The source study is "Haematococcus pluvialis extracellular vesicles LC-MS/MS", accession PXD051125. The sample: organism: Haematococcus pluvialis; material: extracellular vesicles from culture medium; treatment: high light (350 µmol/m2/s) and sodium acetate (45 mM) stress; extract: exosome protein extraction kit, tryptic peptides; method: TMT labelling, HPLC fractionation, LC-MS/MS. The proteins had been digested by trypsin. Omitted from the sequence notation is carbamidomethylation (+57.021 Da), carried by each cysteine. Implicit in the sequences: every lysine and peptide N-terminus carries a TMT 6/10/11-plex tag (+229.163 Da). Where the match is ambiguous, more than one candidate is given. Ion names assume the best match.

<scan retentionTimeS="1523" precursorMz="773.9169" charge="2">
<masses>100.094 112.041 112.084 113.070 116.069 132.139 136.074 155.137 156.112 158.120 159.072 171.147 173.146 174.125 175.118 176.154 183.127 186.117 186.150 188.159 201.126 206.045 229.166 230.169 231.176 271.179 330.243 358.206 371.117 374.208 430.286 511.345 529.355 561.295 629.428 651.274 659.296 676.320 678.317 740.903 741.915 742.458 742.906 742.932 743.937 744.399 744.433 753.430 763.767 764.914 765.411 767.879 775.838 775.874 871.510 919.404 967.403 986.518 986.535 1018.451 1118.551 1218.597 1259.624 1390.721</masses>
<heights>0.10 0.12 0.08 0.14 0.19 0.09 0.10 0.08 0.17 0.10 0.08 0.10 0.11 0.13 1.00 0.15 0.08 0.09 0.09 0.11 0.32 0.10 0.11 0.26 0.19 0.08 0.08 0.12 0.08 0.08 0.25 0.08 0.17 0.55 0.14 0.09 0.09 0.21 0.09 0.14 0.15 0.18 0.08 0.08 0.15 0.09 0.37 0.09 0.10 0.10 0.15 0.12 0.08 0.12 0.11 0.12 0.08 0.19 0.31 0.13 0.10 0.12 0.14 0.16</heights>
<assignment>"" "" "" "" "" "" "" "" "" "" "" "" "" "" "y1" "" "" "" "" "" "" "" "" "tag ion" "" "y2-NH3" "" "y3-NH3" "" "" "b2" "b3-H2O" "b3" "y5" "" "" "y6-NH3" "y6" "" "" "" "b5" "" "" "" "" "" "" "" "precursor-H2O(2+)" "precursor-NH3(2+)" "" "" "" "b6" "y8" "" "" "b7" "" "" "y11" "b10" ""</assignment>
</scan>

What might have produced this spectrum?
VTVVNEDGESIR - confident, 99%

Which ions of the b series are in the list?
b2, b3, b5, b6, b7 and b10.

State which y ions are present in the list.
y1, y5, y6, y8 and y11.

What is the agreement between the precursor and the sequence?
Expected m/z 773.9173; deviation -0.6 ppm.